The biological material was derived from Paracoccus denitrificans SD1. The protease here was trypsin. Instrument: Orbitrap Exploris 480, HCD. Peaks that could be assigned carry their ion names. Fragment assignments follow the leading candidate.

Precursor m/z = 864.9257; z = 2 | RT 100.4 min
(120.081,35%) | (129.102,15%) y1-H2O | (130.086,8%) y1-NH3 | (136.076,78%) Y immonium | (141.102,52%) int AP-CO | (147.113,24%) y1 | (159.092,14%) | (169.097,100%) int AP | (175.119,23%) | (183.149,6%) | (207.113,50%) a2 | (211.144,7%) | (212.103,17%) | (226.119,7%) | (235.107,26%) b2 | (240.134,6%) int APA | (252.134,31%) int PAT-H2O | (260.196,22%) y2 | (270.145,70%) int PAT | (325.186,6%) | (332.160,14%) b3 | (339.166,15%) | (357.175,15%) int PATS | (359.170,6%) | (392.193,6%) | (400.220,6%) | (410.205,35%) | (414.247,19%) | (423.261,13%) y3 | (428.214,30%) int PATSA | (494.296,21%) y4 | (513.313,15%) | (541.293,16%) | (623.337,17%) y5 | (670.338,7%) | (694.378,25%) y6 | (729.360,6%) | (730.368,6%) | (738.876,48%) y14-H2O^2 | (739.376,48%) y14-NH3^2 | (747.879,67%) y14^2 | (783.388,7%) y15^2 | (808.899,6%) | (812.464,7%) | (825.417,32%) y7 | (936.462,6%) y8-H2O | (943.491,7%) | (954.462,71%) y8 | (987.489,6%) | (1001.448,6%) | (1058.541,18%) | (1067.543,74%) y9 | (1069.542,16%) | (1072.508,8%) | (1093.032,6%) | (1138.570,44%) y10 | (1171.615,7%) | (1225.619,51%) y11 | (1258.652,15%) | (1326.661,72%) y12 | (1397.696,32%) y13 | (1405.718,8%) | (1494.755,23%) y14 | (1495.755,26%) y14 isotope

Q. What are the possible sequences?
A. YAPATSAIEMAEAYLK
Confidence: firm
Could also be: n/a

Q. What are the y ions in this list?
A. y1, y2, y3, y4, y5, y6, y7, y8, y9, y10, y11, y12, y13, y14 and y15.

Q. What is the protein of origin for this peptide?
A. Malate dehydrogenase (mdh, A1AZH9), residues 233 to 248.

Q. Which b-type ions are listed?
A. b2 and b3.

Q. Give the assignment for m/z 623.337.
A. m/z 623.337 is y5: the last 5 residues (EAYLK), charge 1+.